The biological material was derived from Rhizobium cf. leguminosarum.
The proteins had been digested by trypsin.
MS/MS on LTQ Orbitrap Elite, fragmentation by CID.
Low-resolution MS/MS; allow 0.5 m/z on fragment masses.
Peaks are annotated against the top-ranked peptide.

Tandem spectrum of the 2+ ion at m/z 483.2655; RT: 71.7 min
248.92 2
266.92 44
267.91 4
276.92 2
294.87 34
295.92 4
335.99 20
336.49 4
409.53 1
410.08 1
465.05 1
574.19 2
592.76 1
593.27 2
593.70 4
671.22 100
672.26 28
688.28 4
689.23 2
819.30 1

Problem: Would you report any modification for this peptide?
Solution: No, none to report.

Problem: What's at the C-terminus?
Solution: It is lysine (K).

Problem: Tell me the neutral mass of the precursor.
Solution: 964.516 Da = 2 × (m/z − 1.00728).

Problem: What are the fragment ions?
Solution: 671.22 (y5) | 335.99 (y5++) | 294.87 (b2 +FF) | 819.30 (b6) | 266.92 (a2) | 672.26 (y5 13C)

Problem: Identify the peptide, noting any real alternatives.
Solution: FFPWIQK
Probability: 0.98
Lower-ranked matches: none

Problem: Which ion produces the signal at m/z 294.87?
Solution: The m/z 294.87 peak is b2, meaning the first 2 residues (FF), charge 1+.

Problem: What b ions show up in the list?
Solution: b2 and b6.